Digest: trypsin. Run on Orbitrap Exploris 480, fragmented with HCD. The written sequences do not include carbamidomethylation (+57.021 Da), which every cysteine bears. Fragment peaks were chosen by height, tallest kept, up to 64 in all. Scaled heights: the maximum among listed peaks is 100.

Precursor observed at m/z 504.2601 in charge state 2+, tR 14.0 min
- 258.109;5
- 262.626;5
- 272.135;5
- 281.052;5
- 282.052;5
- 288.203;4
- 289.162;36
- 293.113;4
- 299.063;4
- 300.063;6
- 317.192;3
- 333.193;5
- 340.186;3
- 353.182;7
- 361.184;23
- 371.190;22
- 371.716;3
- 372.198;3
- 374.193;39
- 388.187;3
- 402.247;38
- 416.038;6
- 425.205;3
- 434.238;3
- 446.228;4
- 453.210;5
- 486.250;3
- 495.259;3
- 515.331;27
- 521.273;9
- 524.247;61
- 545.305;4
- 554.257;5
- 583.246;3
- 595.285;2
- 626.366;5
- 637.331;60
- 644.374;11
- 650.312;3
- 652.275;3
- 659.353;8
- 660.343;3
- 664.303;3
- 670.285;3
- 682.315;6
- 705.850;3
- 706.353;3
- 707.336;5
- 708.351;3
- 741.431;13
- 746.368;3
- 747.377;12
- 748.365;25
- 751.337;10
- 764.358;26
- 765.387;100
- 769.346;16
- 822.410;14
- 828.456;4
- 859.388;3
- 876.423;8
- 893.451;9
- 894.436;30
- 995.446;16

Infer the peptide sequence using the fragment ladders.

For the precursor at m/z 504.2601 in charge state 2+, the neutral mass is 1006.506 Da.

From the C-terminus, the y series, with water plus one proton (19.018) as its origin:
y? 361.184: +342.166 = possibly R + W (order not shown)
y? 524.247: +163.063 = Y
y? 637.331: +113.084 = L/I
y? 765.387: +128.056 = Q
y? 894.436: +129.049 = E
Subtracting the last y ion from MH+: 113.08 = L/I

Combined: LEQLY(342.166 Da). These steps give only the mass of each gap. Each L may be isoleucine.

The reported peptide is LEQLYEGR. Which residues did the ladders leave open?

342.166 Da is EGR, whose residues add up to 342.165.
The peptide's calculated mass is 1006.508 Da.

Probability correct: 0.99
Peaks accounted for: 258.109 (internal EQ); 262.626 (y4 2+); 293.113 (internal YE); 353.182 (b3-H2O); 361.184 (y3); 371.190 (b3); 374.193 (y6-H2O 2+); 495.259 (parent-H2O 2+); 524.247 (y4); 637.331 (y5); 747.377 (y6-H2O); 748.365 (y6-NH3); 765.387 (y6); 876.423 (y7-H2O); 894.436 (y7)
Probably co-isolated: VSEHTQSPEILGGR [z=3] - 289.162 (y3); 402.247 (y4); 453.210 (b4); 515.331 (y5); 554.257 (b5); 644.374 (y6); 682.315 (b6); 741.431 (y7); 769.346 (b7); 828.456 (y8); 995.446 (b9)